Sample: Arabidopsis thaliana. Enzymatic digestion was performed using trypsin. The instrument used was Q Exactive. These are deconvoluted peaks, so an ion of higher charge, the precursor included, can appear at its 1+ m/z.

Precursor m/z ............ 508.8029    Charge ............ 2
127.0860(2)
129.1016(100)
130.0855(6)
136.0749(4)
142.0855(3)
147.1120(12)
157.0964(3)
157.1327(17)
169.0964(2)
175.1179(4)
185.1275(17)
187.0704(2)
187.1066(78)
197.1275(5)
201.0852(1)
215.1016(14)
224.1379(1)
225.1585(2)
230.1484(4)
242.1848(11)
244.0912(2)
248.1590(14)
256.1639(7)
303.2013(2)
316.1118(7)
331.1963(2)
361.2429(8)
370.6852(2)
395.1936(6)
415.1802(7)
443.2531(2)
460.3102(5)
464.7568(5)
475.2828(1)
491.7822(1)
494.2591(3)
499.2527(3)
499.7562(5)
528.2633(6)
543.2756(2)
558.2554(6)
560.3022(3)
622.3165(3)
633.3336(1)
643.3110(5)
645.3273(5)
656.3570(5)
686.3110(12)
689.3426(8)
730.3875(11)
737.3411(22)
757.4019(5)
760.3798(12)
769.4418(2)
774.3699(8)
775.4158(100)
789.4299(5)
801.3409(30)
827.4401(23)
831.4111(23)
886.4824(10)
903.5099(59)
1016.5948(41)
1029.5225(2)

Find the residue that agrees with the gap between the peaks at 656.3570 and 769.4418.
The distance between the peaks is 113.0848, which fits the residue mass of leucine or isoleucine (L/I), 113.0841.

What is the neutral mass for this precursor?
Computed: 1015.591 Da. Method: (m/z − 1.00728) × 2.

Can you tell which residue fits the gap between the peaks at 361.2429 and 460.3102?
A gap of 99.0673 fits valine (V), residue mass 99.0684.

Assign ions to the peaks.
129.1016 [y1-H2O], 775.4158 [y7], 903.5099 [y8], 1016.5948 [parent], 248.1590 [y2], 147.1120 [y1], 242.1848 [b2], 886.4824 [y8-NH3], 361.2429 [y3], 415.1802 [internal-GEEV], 316.1118 [internal-GEE], 130.0855 [y1-NH3], 656.3570 [b6], 757.4019 [y7-H2O], 460.3102 [y4], 230.1484 [y2-H2O], 443.2531 [y8-H2O++], 225.1585 [b2-NH3], 769.4418 [b7]

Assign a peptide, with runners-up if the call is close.
LKGEEVLTK
How sure: confident, 99%

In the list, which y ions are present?
y1, y2, y3, y4, y7 and y8.

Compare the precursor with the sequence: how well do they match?
The expected m/z is 508.8030, making the error -0.1 ppm.